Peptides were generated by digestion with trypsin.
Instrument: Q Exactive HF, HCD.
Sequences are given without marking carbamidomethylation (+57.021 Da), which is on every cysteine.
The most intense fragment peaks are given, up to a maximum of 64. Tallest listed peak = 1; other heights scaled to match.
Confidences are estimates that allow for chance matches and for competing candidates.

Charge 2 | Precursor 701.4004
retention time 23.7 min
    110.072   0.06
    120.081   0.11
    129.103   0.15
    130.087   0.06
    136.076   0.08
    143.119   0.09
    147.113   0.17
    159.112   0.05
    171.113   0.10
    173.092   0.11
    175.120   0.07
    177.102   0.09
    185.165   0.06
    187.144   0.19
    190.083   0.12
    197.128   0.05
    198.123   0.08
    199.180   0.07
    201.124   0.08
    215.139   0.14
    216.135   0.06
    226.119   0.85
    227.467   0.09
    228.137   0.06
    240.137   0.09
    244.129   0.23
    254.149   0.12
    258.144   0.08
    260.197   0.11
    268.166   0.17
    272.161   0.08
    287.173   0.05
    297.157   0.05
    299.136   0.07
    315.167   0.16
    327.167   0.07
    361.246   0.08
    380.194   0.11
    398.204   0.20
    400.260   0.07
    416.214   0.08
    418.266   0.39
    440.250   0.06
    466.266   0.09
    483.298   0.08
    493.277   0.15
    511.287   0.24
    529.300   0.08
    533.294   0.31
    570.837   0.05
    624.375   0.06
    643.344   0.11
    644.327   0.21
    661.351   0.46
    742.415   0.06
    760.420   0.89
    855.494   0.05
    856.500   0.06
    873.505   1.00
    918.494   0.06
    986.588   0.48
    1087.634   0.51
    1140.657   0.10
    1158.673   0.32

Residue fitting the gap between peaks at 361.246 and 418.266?
The gap is 57.020, which matches glycine (G), residue mass 57.021.

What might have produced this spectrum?
GSVATLLVQDGTLK, 99%

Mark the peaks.
y1-H2O 129.103; y1-NH3 130.087; int VA-CO 143.119; y1 147.113; int VA 171.113; int AT 173.092; int TL-CO 187.144; int TL-H2O 197.128; int TL 215.139; a3 216.135; b3-H2O 226.119; int VQ 228.137; b3 244.129; int VAT-H2O 254.149; int SVA 258.144; y2 260.197; int VAT 272.161; a4 287.173; b4-H2O 297.157; b4 315.167; y3 361.246; b5-H2O 398.204; y4-H2O 400.260; b5 416.214; y4 418.266; b6-H2O 511.287; b6 529.300; y5 533.294; y11-H2O^2+ 570.837; b7-H2O 624.375; y6-H2O 643.344; y6-NH3 644.327; y6 661.351; y7-H2O 742.415; y7 760.420; y8-H2O 855.494; y8 873.505; y9 986.588; y10 1087.634; y11-H2O 1140.657; y11 1158.673